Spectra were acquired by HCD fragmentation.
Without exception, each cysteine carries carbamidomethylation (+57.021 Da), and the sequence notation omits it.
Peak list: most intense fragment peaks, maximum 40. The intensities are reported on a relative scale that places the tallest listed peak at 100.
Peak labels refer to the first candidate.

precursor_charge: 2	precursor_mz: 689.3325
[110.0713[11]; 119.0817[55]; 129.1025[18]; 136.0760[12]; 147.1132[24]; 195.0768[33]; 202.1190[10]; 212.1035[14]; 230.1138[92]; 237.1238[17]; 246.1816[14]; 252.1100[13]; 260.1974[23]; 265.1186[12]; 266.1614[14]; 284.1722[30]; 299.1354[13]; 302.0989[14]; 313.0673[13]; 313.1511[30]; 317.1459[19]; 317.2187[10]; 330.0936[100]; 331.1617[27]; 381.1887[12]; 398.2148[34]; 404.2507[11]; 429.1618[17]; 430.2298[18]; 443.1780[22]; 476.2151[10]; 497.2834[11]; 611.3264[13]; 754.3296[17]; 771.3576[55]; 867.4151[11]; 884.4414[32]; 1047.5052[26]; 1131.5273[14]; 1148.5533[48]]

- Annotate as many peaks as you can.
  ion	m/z
H immonium	110.0713
y1-18	129.1025
Y immonium	136.0760
y1	147.1132
a2	202.1190
b2-18	212.1035
b2	230.1138
internal TY-28	237.1238
internal NH	252.1100
internal TY	265.1186
y2-18	266.1614
y2	284.1722
b3-18	313.1511
b3	331.1617
y3-17	381.1887
y3	398.2148
b4-18	476.2151
y4	497.2834
y5	611.3264
y6-17	754.3296
y6	771.3576
y7-17	867.4151
y7	884.4414
y8	1047.5052
y9-17	1131.5273
y9	1148.5533

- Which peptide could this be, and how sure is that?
  TQTYICNVNHK
Est. probability: 0.99